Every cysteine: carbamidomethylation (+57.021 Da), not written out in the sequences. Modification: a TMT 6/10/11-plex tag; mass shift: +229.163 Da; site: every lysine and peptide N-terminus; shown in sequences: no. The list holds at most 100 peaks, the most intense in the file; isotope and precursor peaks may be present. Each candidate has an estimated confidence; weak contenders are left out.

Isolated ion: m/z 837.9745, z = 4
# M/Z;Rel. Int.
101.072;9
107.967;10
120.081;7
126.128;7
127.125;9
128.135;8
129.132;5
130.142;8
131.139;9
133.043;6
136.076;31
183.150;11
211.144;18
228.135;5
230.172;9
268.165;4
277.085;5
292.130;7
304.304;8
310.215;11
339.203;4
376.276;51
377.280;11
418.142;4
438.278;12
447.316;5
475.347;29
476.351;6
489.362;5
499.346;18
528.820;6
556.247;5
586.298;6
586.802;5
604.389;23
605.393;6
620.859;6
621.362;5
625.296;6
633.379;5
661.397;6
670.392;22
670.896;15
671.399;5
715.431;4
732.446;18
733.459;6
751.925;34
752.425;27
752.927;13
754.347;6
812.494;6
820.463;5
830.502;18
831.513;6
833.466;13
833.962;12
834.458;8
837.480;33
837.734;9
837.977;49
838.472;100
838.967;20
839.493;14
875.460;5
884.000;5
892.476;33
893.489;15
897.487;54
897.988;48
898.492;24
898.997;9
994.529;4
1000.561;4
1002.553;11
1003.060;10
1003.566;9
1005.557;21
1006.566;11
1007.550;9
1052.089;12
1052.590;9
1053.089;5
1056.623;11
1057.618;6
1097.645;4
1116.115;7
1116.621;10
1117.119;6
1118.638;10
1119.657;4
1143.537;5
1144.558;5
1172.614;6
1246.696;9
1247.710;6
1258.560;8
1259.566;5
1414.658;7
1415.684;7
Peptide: LRDETVLPSVYYQPLVQLLCQEVK
Confidence in the match: 0.99
Competing matches: none close
Calculated monoisotopic mass: 3347.8569 Da | Precursor mass error: +3.6 ppm | Share of listed intensity explained: 67% | Precursor neutral mass: 3347.869 Da | Order taken from the database: L1-L7, P8-S9, P14-L15
Peak labels: 101.072 (Imm-Q), 126.128 (tag reporter), 127.125 (tag reporter), 128.135 (tag reporter), 129.132 (tag reporter), 130.142 (tag reporter), 131.139 (tag reporter), 133.043 (Imm-C(cam)), 136.076 (Imm-Y), 183.150 (internal LP-CO), 211.144 (internal LP), 228.135 (internal VQ), 230.172 (cleaved tag), 292.130 (internal YQ), 310.215 (internal VLP), 339.203 (internal QPL), 376.276 (y1), 377.280 (y1 M+1), 418.142 (internal CQE), 475.347 (y2), 476.351 (y2 M+1), 528.820 (b7++), 604.389 (y3), 605.393 (y3 M+1), 620.859 (b9++), 621.362 (b9++ M+1), 661.397 (b10-H2O++), 670.392 (b10++), 670.896 (b10++ M+1), 671.399 (b10++ M+2), 732.446 (y4), 751.925 (b11++), 752.425 (b11++ M+1), 752.927 (b11++ M+2), 833.466 (b12++), 833.962 (b12++ M+1), 834.458 (b12++ M+2), 837.977 (parent++++), 875.460 (y5-NH3), 892.476 (y5), 897.487 (b13++), 897.988 (b13++ M+1), 898.492 (b13++ M+2), 898.997 (b13++ M+3), 1002.553 (b15++), 1003.060 (b15++ M+1), 1003.566 (b15++ M+2), 1005.557 (y6), 1006.566 (y6 M+1), 1052.089 (b16++), 1052.590 (b16++ M+1), 1053.089 (b16++ M+2), 1056.623 (b7), 1057.618 (b7 M+1), 1116.115 (b17++), 1116.621 (b17++ M+1), 1117.119 (b17++ M+2), 1118.638 (y7), 1246.696 (y8), 1247.710 (y8 M+1)
Probably mixed in: VAVPFSPAVGVDFELESFSER, 3+, precursor 837.77. Ions: 499.346 (b3), 625.296 (y5), 830.502 (b6), 1143.537 (y9), 1258.560 (y10), 1414.658 (y12)

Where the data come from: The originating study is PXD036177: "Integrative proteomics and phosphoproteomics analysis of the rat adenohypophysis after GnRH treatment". The sample was sourced from Rattus norvegicus. Conditions of this sample: material: adenohypophysis; multiplexed conditions: negative control and GnRH (gonadorelin) treated. Proteins were digested with trypsin. Which instrument and fragmentation? Q Exactive HF and HCD.